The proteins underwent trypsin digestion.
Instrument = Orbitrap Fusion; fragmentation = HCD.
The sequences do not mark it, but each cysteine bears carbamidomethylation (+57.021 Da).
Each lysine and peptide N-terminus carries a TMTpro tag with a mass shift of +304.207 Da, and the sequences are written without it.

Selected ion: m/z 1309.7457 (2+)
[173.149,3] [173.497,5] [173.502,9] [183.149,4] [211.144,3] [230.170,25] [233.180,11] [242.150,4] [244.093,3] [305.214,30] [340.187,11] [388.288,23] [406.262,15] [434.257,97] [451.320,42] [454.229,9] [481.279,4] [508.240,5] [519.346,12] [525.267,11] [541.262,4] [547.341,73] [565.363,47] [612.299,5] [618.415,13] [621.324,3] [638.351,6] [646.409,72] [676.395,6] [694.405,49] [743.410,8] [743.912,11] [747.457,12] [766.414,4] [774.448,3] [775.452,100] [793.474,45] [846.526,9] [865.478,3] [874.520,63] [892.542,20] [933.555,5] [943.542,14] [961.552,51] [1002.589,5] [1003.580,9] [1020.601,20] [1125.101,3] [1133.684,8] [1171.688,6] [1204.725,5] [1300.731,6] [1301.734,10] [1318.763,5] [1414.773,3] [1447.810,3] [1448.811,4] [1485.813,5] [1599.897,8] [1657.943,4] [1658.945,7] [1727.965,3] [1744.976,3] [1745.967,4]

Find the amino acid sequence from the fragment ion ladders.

Precursor at m/z 1309.7457 and 2+, hence neutral mass 2617.477 Da.

y ladder as read from the C-terminus, with water plus a proton (19.018) as the base:
y1 451.320: +432.302 = K(+304.21)
y2 565.363: +114.043 = N
y3 694.405: +129.042 = E
y4 793.474: +99.069 = V
y5 892.542: +99.068 = V
y6 1020.601: +128.059 = Q
y7 1133.684: +113.083 = L/I
y8 1204.725: +71.041 = A
y9 1318.763: +114.038 = N
y10 1447.810: +129.047 = E
y12 1657.943: +210.133 = perhaps L/I + P (order unknown)
y13 1744.976: +87.033 = S
Subtracting the last y ion from MH+: 873.51 = a stretch that the mass alone does not identify

b series, read from the N-terminus, beginning at a proton (1.007):
b1 434.257: +433.250 = E with the terminal +304.21
b2 547.341: +113.084 = L/I
b3 646.409: +99.068 = V
b4 775.452: +129.043 = E
b5 874.520: +99.068 = V
b6 961.552: +87.032 = S
b8 1171.688: +210.136 = perhaps L/I + P (order unknown)
b9 1300.731: +129.043 = E
b10 1414.773: +114.042 = N
b11 1485.813: +71.040 = A

These singly charged ions give only part of the sequence: ELVEVS<gap 210.136>ENALQVVENK. L stands for leucine or isoleucine, which have the same mass.

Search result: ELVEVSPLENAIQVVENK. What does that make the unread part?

- PL: calculated 210.137, observed 210.136
Whole peptide: calculated 2617.482 Da, measured 2617.477.

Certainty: 0.99
Annotated peaks: 775.45 b4, 434.26 b1, 547.34 b2, 646.41 b3, 874.52 b5, 961.55 b6, 694.41 y3, 565.36 y2, 793.47 y4, 451.32 y1, 305.21 tag ion, 1020.60 y6, 892.54 y5, 406.26 a1, 943.54 b6-H2O, 618.42 a3, 747.46 a4, 519.35 a2, 525.27 int(PLENA), 340.19 int(PLE), 1301.73 y9-NH3, 1003.58 y6-NH3, 454.23 int(PLEN), 846.53 a5, 1133.68 y7, 1658.95 y12 iso1, 638.35 int(PLENAI), 1171.69 b8, 676.40 y3-H2O, 1300.73 b9, 1485.81 b11, 1318.76 y9, 933.56 a6, 1002.59 y6-H2O, 1204.73 y8, 183.15 int(PL-CO), 1745.97 y13 iso1, 1657.94 y12, 1448.81 y10 iso1, 242.15 int(IQ), 211.14 int(PL), 1414.77 b10, 1447.81 y10, 244.09 int(EN), 1744.98 y13